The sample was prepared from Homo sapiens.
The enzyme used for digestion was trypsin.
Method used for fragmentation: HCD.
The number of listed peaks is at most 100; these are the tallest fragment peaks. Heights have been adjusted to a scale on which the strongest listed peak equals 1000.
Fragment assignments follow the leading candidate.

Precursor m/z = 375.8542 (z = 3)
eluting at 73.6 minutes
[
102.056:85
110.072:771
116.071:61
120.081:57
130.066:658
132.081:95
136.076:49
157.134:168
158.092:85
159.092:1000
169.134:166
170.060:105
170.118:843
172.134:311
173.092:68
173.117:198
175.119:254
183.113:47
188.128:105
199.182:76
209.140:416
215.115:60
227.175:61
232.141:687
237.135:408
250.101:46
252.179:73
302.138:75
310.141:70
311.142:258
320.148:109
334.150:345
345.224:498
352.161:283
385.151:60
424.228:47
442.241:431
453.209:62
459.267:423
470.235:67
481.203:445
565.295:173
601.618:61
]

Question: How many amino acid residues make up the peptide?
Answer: 9 residues.

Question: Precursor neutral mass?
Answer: Mass (neutral) 1124.541 Da, computed as (m/z − 1.00728) × 3.

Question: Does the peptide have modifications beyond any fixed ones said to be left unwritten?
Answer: No reportable modification.

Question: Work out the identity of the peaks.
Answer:
y(1) 175.119
y(2) 232.141
y(3) 345.224
y(3)++ 173.117
y(4) 459.267
b(2) 237.135
b(3) 352.161
b(4) 481.203
b(5)++ 334.150
y(1)-NH3 158.092
y(2)-NH3 215.115
y(4)-NH3 442.241
a(2) 209.140
a(4) 453.209
E immonium 102.056
H immonium 110.072
W immonium 159.092

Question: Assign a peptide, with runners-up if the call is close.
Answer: HVDEWNIGR [99%]

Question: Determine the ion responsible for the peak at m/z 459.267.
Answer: m/z 459.267 corresponds to y(4), i.e. the last 4 residues (NIGR), charge 1+.

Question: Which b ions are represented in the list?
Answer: b2, b3, b4 and b5.

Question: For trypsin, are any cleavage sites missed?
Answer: Missed cleavages: none.

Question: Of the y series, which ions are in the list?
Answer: y1, y2, y3 and y4.